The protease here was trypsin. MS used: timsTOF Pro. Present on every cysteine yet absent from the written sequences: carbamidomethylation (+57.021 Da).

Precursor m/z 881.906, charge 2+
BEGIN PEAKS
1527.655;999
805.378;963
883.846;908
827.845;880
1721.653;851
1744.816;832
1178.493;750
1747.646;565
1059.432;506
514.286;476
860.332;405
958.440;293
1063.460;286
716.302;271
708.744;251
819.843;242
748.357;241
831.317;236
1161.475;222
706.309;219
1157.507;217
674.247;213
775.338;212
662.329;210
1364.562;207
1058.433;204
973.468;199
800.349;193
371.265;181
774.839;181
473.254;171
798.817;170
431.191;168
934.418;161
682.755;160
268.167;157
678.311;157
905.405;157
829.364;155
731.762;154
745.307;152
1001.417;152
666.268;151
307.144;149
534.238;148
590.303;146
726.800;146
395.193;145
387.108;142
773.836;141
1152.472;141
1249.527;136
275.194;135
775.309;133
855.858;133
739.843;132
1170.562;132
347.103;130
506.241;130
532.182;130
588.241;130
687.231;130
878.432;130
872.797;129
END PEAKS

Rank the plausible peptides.
ITALDADEEGSANSDVR, probability 99%

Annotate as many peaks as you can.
{"y8": 805.378, "y11": 1178.493, "b5": 514.286, "b9": 958.440, "y10": 1063.460, "y7": 748.357, "y11-NH3": 1161.475, "y15^2+i": 775.338, "y13": 1364.562, "y15^2": 774.839, "y9": 934.418, "b3-H2O": 268.167, "y12": 1249.527}

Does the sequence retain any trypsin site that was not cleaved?
It has none.

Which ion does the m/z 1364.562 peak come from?
Ion: y13. m/z: 1364.562. Corresponds to the last 13 residues (DADEEGSANSDVR), charge 1+.

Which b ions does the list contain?
b5 and b9.